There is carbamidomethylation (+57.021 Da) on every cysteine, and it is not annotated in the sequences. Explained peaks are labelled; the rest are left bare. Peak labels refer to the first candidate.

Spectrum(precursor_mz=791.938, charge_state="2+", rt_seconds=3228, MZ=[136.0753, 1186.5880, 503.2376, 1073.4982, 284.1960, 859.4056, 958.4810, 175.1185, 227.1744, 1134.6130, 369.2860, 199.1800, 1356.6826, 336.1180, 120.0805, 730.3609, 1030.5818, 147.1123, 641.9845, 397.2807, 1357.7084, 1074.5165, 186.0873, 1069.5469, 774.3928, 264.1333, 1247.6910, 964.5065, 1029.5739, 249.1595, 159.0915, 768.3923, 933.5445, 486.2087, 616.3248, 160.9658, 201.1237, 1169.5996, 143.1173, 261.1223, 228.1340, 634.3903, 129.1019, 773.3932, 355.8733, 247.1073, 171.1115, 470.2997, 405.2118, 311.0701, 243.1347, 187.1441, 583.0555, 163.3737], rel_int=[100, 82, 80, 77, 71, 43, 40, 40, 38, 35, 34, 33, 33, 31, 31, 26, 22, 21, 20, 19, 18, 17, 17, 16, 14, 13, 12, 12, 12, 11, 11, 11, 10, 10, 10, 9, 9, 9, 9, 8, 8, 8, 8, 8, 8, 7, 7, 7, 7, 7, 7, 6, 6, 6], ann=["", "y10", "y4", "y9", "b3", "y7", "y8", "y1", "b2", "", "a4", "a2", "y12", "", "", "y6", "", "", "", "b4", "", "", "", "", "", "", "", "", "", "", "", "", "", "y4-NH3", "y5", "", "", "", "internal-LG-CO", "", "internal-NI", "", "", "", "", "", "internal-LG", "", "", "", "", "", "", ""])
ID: LLGILDVENIPCAR, 99%
Modified residues: only the fixed ones; Chemical formula: C69H119N19O21S; Share of listed intensity explained: 54%; Cleavages seen: 10 of 13; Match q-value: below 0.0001; Protein: Cytochrome c oxidase assembly protein COX20, mitochondrial (COX20, A0A8P0TD66); Residues: 62-75

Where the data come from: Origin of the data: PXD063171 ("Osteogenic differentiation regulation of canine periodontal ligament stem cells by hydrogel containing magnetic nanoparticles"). Source species: Canis lupus lupus. Conditions of this sample: material: periodontal ligament stem cells. Proteins were cut into peptides with trypsin. The instrument was Q Exactive.